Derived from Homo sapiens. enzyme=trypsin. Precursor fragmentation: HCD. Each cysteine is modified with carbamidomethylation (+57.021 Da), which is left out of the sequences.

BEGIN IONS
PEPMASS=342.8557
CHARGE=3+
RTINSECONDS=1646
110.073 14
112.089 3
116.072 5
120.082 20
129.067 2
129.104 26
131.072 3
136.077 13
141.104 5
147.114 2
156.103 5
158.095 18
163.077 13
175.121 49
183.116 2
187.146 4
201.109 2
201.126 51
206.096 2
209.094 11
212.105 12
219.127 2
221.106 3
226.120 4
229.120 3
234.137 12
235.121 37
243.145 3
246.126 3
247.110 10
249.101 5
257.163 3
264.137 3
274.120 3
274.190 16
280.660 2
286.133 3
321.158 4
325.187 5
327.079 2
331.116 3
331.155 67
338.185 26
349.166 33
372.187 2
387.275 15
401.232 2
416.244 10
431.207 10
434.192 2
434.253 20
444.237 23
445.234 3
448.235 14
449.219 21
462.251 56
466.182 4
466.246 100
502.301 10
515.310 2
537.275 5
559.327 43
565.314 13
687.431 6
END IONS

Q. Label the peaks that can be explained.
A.
* 110.073 = immonium H
* 112.089 = immonium R-NH3
* 136.077 = immonium Y
* 158.095 = y1-NH3
* 175.121 = y1
* 212.105 = internal PN
* 235.121 = b2
* 321.158 = y2-NH3
* 331.155 = b3-H2O
* 338.185 = y2
* 349.166 = b3
* 434.253 = a4
* 444.237 = b4-H2O
* 448.235 = y3-H2O
* 449.219 = y3-NH3
* 462.251 = b4
* 466.246 = y3
* 565.314 = y4

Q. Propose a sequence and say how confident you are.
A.
1. HPNIVQYR - 99%